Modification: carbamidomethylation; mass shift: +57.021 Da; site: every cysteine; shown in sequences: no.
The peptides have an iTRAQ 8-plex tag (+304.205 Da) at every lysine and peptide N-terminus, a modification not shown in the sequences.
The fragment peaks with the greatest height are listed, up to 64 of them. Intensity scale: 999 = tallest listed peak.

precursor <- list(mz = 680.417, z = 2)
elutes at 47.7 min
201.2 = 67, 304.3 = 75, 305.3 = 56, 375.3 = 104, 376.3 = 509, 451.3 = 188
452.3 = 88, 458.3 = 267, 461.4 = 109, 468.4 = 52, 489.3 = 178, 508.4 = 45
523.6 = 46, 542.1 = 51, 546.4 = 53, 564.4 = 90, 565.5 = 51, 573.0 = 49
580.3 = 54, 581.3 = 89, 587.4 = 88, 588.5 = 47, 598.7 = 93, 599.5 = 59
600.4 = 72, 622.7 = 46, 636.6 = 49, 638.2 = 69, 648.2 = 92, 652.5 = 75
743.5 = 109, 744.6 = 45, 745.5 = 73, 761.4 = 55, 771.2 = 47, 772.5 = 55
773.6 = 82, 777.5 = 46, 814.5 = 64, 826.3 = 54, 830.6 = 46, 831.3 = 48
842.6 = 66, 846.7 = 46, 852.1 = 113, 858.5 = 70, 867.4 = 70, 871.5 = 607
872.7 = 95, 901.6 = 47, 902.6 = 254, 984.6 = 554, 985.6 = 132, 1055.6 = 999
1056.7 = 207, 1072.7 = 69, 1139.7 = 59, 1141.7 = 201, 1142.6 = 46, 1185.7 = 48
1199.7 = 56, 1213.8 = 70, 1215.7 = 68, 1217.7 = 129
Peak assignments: {"b_1": 376.3, "y_4": 458.3, "a_2": 461.4, "b_2": 489.3, "b_3": 546.4, "y_5": 587.4, "a_5": 745.5, "b_5": 773.6, "y_7": 814.5, "y_8": 871.5, "y_8 iso1": 872.7, "b_6": 902.6, "y_9": 984.6, "y_9 iso1": 985.6, "b_8-NH3": 1055.6, "b_8-NH3 iso1": 1056.7, "b_8": 1072.7, "b_9": 1185.7}
Match: AIGNIELGIR (0.99)
Modifications: only the fixed ones
Chemical formula: C53[13C]7H106N17[15N]O17
Calculated monoisotopic mass: 1358.8189 Da
Bond coverage: 7 of 9
From protein: Microtubule-associated protein 1B (Map1b, P15205)
Location: 55-64
Precursor neutral mass: 1358.819 Da
Stretches of unproven order: N4-I5, L7-G8

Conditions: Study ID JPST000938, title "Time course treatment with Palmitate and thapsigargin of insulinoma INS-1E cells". Biological source: Rattus rattus. The sample: material: INS-1E insulinoma cells; strain: INS-1E. Protein digestion was performed with trypsin. The peptide ions were fragmented by CID; the mass spectrometer was LTQ Orbitrap Velos. Fragment tolerance: 0.5 m/z.